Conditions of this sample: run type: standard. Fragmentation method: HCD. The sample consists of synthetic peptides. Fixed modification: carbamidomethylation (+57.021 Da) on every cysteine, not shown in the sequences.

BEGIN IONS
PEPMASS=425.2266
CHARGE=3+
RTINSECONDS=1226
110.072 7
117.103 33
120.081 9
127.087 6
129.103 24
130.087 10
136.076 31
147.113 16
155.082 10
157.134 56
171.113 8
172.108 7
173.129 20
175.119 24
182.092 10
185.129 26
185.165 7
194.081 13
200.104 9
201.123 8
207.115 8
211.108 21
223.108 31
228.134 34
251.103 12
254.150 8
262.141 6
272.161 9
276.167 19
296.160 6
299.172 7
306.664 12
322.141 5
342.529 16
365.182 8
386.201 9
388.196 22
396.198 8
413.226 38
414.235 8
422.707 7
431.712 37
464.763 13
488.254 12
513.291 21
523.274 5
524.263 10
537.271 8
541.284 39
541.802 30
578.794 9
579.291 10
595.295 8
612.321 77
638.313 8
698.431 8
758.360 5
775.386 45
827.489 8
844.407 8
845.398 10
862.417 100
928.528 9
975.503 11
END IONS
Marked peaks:
- 110.072: immonium H
- 136.076: immonium Y
- 157.134: int. AL-CO
- 172.108: int. QA-CO
- 173.129: int. LS-CO
- 175.119: y1
- 185.129: int. AL
- 200.104: int. QA
- 201.123: int. LS
- 207.115: y3^2+
- 211.108: b2-NH3
- 223.108: int. SY-CO
- 228.134: b2
- 251.103: int. SY
- 254.150: int. ALS-H2O
- 262.141: y4-H2O^2+
- 272.161: int. ALS
- 276.167: y2
- 299.172: b3
- 306.664: y5^2+
- 322.141: int. SYA
- 388.196: y6^2+
- 396.198: y3-NH3
- 413.226: y3
- 422.707: y7-H2O^2+
- 431.712: y7^2+
- 488.254: y8^2+
- 523.274: y4-H2O
- 524.263: y4-NH3
- 541.284: y4
- 578.794: y10-H2O^2+
- 579.291: y10-NH3^2+
- 595.295: y5-NH3
- 612.321: y5
- 758.360: y6-NH3
- 775.386: y6
- 845.398: y7-NH3
- 862.417: y7
- 975.503: y8
What it could be: {"VQALSYAQHTR": "secure"}
Mods: none; Elemental formula: C55H88N18O17; Error: +0.4 ppm; Share of listed intensity explained: 73%; Bond coverage: 9 of 10